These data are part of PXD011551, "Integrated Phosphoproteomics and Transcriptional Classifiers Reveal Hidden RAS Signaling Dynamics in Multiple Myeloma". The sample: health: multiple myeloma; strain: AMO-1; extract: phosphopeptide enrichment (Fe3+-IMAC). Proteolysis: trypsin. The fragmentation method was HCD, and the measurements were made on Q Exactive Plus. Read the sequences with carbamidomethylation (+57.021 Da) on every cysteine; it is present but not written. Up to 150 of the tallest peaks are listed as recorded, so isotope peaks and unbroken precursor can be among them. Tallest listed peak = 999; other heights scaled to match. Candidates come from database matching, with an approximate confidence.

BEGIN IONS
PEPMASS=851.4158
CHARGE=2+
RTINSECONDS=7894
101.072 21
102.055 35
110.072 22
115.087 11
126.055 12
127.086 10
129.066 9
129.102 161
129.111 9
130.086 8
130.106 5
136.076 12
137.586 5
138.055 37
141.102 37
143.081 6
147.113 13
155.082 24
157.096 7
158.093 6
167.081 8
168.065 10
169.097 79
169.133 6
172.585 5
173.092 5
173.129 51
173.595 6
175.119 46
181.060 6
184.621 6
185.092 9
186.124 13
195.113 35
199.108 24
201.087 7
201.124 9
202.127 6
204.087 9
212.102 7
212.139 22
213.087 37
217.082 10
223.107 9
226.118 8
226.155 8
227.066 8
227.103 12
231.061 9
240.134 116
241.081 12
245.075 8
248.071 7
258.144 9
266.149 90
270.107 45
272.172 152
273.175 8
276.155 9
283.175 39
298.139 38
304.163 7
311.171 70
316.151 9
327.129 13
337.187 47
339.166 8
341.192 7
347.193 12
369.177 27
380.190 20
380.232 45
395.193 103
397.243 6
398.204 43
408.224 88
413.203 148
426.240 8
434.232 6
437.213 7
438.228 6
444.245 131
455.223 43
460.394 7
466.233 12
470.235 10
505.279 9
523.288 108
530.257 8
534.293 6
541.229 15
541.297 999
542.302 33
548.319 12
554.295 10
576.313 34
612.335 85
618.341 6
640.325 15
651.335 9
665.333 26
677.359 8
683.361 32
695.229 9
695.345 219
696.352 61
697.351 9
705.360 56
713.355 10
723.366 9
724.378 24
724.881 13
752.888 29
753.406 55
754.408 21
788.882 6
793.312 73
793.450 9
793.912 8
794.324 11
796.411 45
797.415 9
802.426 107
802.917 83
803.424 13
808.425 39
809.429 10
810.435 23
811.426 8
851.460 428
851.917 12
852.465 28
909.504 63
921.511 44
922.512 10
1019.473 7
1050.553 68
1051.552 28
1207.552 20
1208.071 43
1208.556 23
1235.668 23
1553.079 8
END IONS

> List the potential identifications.
VGPDGKELIPQES[Phospho]PR [0.99]

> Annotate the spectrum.
y_1+	175.119
y_2+	272.172
b_2+	157.096
b_4+	369.177
b_6+	554.295
b_9+	909.504
y_1-NH3+	158.093
y_3-H3PO4+	341.192
y_4-H3PO4+	470.235
y_6-H3PO4+	695.345
y_7-H3PO4+	808.425
y_8-H3PO4+	921.511
y_9-H3PO4+	1050.553
y_11-H3PO4+	1235.668
y_11-H3PO4++	618.341
y_13-H3PO4++	724.378
y_14-H3PO4++	752.888
a_2+	129.102
a_3+	226.155
precursor-H3PO4++	802.426
int(GPD)	270.107
int(GPDG)	327.129
int(PDGK)	398.204
int(PDGKEL)	640.325
Q immonium	101.072
E immonium	102.055
a_2+ M+1	130.106
y_2+ M+1	273.175
y_6-H3PO4+ M+1	696.352
y_6-H3PO4+ M+2	697.351
y_13-H3PO4++ M+1	724.881
y_7-H3PO4+ M+1	809.429
y_8-H3PO4+ M+1	922.512
y_9-H3PO4+ M+1	1051.552

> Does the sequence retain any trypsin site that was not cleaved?
1, namely after K6.

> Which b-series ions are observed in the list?
b2, b4, b6 and b9.